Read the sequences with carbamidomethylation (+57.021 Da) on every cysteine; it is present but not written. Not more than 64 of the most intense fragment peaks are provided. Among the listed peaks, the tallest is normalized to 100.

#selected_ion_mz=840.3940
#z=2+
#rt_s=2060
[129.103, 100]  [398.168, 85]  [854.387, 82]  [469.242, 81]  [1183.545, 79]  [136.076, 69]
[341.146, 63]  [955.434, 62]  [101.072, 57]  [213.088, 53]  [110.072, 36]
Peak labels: 854.387: y7, 955.434: y8, 1183.545: y10, 213.088: b2, 341.146: b3, 398.168: b4, 129.103: y1-H2O, 101.072: imm(Q), 136.076: imm(Y)
Best match: PDQGVEVTGQYETEK
Confidence: high
Lower-ranked matches: none close
Theoretical neutral mass: 1678.7686 Da
Precursor error: +2.9 ppm
Matched intensity: 85%
Backbone bonds with an ion: 6 of 14
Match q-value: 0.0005
Protein match: Inter-alpha-trypsin inhibitor heavy chain 4 (ITIH4, A0A3Q2H3F6)
Protein's organism: Equus caballus
Precursor neutral mass: 1678.773 Da
Order not shown by the fragments: P1-D2, E6-V7, G9-K15

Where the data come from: The biological material was derived from Equus caballus. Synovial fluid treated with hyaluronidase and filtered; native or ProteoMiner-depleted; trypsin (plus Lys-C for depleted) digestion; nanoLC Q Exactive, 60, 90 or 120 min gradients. Recorded for this sample: material: synovial fluid; extract: ProteoMiner depleted. Proteolysis: trypsin. Instrument: Q Exactive.